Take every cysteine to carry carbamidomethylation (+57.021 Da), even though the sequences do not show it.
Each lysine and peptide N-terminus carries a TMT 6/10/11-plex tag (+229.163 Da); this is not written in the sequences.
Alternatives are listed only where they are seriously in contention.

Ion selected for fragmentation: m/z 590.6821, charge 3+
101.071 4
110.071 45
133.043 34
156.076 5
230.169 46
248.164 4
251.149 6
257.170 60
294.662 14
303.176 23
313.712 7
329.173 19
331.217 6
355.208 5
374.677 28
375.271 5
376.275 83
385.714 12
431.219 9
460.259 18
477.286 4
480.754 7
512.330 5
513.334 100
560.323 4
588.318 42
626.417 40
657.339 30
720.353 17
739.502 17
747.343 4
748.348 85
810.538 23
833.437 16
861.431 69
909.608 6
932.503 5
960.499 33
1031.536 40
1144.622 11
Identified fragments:
ion	m/z
y1 +K	376.28
y2 +H	513.33
y2^2	257.17
y3 +L	626.42
y3^2	313.71
y4 +L	739.50
y5 +A	810.54
y6 +V	909.61
b1 +T	331.22
b2 +E	460.26
b3 +Q	588.32
b4 +C	748.35
b5 +L	861.43
b6 +V	960.50
b7 +A	1031.54
b8 +L	1144.62
a3	560.32
a4	720.35
a5	833.44
a6	932.50
int LH	251.15
imm. Q	101.07
imm. H	110.07
imm. C(cam)	133.04
cleaved tag	230.17
Interpretation: TEQCLVALLHK 99%
Formula: C73[13C]8H138N18[15N]2O21S
Theoretical neutral mass: 1769.0275 Da
Explained intensity: 82%
Protein: Tyrosine-protein kinase BAZ1B (BAZ1B, Q9UIG0)
Residues: 1432-1442
Organism: Homo sapiens
Precursor neutral mass: 1769.024 Da
Residues whose order the peaks leave open: none

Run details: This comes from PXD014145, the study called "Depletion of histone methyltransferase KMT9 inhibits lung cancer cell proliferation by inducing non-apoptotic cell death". Organism of origin: Homo sapiens. The sample: strain: A549; material: cells; time: 3 days after transfection; medium: DMEM with 10% fetal calf serum; mixed conditions: siControl and siKMT9alpha knock-down, 4 replicates each. Proteolytic enzyme: trypsin. Acquired on Q Exactive with HCD.